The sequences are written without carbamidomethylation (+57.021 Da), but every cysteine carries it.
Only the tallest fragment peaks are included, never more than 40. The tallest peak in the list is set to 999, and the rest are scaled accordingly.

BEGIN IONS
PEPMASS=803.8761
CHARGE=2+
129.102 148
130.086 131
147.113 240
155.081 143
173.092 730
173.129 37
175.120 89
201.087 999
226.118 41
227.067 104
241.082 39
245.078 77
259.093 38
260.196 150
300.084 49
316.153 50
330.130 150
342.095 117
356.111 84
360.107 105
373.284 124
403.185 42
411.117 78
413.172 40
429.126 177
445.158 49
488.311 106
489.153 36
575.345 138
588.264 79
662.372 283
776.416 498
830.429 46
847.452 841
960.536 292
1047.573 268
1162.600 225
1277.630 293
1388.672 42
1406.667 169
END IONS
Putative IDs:
* AEEDDSLANSSDLLK (confidence 0.99)
Mods: none
Molecular formula: C65H107N17O30
Theoretical neutral mass: 1605.7370 Da
Error: +0.4 ppm
Bond coverage: 13 of 14
Protein: Proenkephalin-A (PENK, P01210)
Measured neutral mass: 1605.738 Da
Labelled peaks: y1 (147.11), y2 (260.20), y3 (373.28), y4 (488.31), y5 (575.35), y6 (662.37), y7 (776.42), y8 (847.45), y9 (960.54), y10 (1047.57), y11 (1162.60), y12 (1277.63), y13 (1406.67), b2 (201.09), b3 (330.13), b4 (445.16), y1-H2O (129.10), y1-NH3 (130.09), y8-NH3 (830.43), y13-H2O (1388.67), a2 (173.09), internal ED-H2O (227.07), internal EE-H2O (241.08), internal ED (245.08), internal EE (259.09), internal DSL (316.15), internal EDD-H2O (342.10), internal EDD (360.11), internal SSDL (403.19)

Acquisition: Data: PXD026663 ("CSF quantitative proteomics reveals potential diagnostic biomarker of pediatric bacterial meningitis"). Source species: Homo sapiens. Experimental condition: material: cerebrospinal fluid. Proteins were proteolysed with trypsin. The experiment used Q Exactive as its mass spectrometer. The software merged each recognised isotope cluster into one peak at charge 1.